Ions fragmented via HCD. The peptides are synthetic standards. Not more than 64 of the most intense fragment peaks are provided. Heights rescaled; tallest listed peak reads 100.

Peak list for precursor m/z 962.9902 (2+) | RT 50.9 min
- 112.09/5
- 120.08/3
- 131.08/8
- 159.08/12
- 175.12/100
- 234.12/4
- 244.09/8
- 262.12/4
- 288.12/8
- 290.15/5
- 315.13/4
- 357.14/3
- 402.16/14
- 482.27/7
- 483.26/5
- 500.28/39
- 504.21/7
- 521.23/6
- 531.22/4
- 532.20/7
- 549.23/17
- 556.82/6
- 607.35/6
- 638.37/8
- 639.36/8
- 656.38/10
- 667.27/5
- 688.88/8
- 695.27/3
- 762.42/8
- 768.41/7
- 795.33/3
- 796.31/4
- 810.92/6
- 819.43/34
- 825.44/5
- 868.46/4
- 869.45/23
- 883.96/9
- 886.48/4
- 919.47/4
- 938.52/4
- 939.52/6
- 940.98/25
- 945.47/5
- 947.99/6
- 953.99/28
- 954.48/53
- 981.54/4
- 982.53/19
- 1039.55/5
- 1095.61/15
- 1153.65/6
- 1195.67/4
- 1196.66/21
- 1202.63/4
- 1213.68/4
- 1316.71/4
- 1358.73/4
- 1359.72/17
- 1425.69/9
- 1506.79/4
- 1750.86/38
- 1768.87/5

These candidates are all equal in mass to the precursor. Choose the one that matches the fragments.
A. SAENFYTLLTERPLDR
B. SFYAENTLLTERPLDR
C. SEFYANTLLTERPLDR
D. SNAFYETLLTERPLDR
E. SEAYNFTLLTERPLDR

Answer: A
A count of matched b and y ions gives 19 for A, 11 for B, 11 for C, 11 for D and 13 for E.

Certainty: 0.99
Explained peaks: 175.12 = y1, 290.15 = y2, 500.28 = y4, 656.38 = y5, 886.48 = y7, 556.82 = y9(2+), 1213.68 = y10, 607.35 = y10(2+), 688.88 = y11(2+), 762.42 = y12(2+), 819.43 = y13(2+), 883.96 = y14(2+), 919.47 = y15(2+), 159.08 = b2, 288.12 = b3, 402.16 = b4, 549.23 = b5, 1425.69 = b12, 1750.86 = b15, 482.27 = y4-H2O, 483.26 = y4-NH3, 638.37 = y5-H2O, 639.36 = y5-NH3, 768.41 = y6-NH3, 868.46 = y7-H2O, 869.45 = y7-NH3, 981.54 = y8-H2O, 982.53 = y8-NH3, 1095.61 = y9-NH3, 1195.67 = y10-H2O, 1196.66 = y10-NH3, 1358.73 = y11-H2O, 1359.72 = y11-NH3, 1506.79 = y12-NH3, 810.92 = y13-NH3(2+), 531.22 = b5-H2O, 532.20 = b5-NH3, 695.27 = b6-NH3, 795.33 = b7-H2O, 796.31 = b7-NH3, 131.08 = a2, 521.23 = a5, 953.99 = p-H2O(2+), 954.48 = p-NH3(2+), 234.12 = internal NF-CO, 244.09 = internal EN, 262.12 = internal NF, 315.13 = internal AEN, 112.09 = Imm-R-NH3, 120.08 = Imm-F